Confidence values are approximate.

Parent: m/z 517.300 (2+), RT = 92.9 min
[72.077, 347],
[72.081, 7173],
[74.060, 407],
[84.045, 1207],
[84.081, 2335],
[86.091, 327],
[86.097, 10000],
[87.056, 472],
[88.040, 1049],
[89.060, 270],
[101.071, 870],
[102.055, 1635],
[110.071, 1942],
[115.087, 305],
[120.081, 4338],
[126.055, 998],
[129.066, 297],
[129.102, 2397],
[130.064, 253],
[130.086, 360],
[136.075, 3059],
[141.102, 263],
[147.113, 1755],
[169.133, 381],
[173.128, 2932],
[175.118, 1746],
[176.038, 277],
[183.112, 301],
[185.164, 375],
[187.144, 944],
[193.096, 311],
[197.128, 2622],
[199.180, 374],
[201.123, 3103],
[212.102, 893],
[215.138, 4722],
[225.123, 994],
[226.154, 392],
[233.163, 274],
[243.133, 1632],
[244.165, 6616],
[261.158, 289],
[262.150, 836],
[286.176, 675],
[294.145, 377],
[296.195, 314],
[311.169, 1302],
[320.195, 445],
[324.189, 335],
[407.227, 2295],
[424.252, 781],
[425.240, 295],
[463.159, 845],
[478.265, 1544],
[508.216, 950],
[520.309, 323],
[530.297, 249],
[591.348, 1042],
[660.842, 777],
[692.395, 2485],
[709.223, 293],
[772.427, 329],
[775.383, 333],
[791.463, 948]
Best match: ELVTIAYPK [firm, 99%]
Mods: none
Elemental formula: C49H80N10O14
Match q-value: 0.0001
Protein match: Adenylate cyclase (CYR1, P08678)
Residues: 1882-1890
Protein's organism: Saccharomyces cerevisiae
Observed mass: 1032.585 Da
Peak annotations: 72.081 V immonium | 74.060 T immonium | 84.045 E-H2O immonium | 84.081 K-NH3 immonium | 86.097 L/I immonium | 102.055 a1+ | 129.102 y1-H2O+ | 130.086 y1-NH3+ | 136.075 Y immonium | 147.113 y1+ | 173.128 int. VT-CO | 183.112 int. VT-H2O | 201.123 int. VT | 215.138 a2+ | 225.123 b2-H2O+ | 226.154 y2-H2O+ | 243.133 b2+ | 244.165 y2+ | 286.176 int. TIA | 324.189 b3-H2O+ | 407.227 y3+ | 425.240 b4-H2O+ | 478.265 y4+ | 591.348 y5+ | 692.395 y6+ | 772.427 b7-H2O+ | 791.463 y7+

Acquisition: The material is from Saccharomyces cerevisiae. Enzyme used for proteolysis: trypsin. Acquired on Q Exactive.